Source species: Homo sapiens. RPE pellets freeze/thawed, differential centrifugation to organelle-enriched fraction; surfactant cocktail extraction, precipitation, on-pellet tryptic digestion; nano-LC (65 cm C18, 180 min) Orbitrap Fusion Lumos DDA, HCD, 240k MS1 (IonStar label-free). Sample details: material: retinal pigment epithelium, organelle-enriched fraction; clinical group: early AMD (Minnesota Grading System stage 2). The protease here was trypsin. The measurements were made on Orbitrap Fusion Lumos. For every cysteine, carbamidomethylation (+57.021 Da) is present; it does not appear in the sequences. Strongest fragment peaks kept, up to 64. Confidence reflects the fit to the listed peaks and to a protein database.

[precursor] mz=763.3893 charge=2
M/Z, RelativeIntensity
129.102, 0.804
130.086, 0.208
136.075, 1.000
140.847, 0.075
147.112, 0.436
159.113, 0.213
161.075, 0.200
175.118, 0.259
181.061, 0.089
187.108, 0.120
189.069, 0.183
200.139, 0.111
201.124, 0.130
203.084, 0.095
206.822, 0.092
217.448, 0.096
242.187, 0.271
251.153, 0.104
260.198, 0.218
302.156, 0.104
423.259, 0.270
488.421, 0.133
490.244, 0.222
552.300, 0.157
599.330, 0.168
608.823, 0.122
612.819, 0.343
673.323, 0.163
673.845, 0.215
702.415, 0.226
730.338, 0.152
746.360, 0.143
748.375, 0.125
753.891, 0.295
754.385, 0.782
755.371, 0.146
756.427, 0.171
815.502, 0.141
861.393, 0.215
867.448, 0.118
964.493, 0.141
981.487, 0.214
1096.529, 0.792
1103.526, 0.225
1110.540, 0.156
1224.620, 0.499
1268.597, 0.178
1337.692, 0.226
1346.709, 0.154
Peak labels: 129.10 -> y(1)-H2O | 130.09 -> y(1)-NH3 | 136.08 -> imm. Y | 147.11 -> y(1) | 161.08 -> a(2) | 189.07 -> b(2) | 203.08 -> int(AM) | 242.19 -> y(2)-H2O | 260.20 -> y(2) | 302.16 -> b(3) | 423.26 -> y(3) | 552.30 -> y(4) | 612.82 -> y(10)^2+ | 754.39 -> p-H2O^2+ | 861.39 -> b(8) | 867.45 -> y(7) | 964.49 -> y(8)-NH3 | 1096.53 -> y(9) | 1103.53 -> b(10) | 1224.62 -> y(10) | 1337.69 -> y(11)
Candidate: GMLKDNAMLEYLK (almost certain)
Modifications: none
Chemical formula: C67H112N16O20S2
Calculated monoisotopic mass: 1524.7680 Da
Mass error: -2.6 ppm
Matched intensity: 62%
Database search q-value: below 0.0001
From protein: Ezrin (EZR, P15311)
Location: 181-193
Protein's organism: Homo sapiens
Precursor neutral mass: 1524.764 Da